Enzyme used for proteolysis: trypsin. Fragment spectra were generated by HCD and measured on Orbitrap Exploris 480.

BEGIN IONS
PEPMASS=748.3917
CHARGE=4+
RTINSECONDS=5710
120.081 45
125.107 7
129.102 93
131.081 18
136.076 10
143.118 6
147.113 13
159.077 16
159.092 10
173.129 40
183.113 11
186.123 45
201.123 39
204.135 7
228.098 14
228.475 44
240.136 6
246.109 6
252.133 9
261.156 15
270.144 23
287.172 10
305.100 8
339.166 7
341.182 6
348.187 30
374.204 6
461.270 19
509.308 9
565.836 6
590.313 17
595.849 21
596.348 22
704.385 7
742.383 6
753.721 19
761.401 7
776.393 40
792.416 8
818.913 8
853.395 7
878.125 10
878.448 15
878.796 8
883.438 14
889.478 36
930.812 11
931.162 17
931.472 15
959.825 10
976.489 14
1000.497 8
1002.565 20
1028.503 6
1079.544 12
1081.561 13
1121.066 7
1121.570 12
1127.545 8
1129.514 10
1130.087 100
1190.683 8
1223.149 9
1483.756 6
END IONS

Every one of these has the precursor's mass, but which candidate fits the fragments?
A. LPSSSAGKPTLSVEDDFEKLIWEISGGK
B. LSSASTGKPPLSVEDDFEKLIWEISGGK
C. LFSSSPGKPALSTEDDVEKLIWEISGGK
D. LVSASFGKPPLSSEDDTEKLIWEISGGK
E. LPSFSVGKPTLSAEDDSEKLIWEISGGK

Choice B (LSSASTGKPPLSVEDDFEKLIWEISGGK). b and y ions matched in the spectrum: 16 for A, 22 for B, 12 for C, 12 for D and 12 for E.

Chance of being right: 99%
Explained peaks: 120.081 imm F, 129.102 y1-H2O+, 131.081 y3++, 147.113 y1+, 159.077 int(SA), 159.092 imm W, 173.129 a2+, 183.113 b2-H2O+, 186.123 y2-H2O+, 201.123 b2+, 204.135 y2+, 228.098 int(SSA-H2O), 246.109 int(SSA), 261.156 y3+, 270.144 b3-H2O+, 287.172 int(TGK), 341.182 b4-H2O+, 348.187 y4+, 374.204 int(STGK), 461.270 y5+, 565.836 y10++, 590.313 y6+, 753.721 y20+++, 761.401 y13++, 776.393 y7+, 818.913 y14++, 878.125 y24+++, 883.438 y15++, 889.478 y8+, 930.812 y26+++, 959.825 y27+++, 976.489 y17++, 1002.565 y9+, 1081.561 y19++, 1121.066 y20-H2O++, 1121.570 y20-NH3++, 1130.087 y20++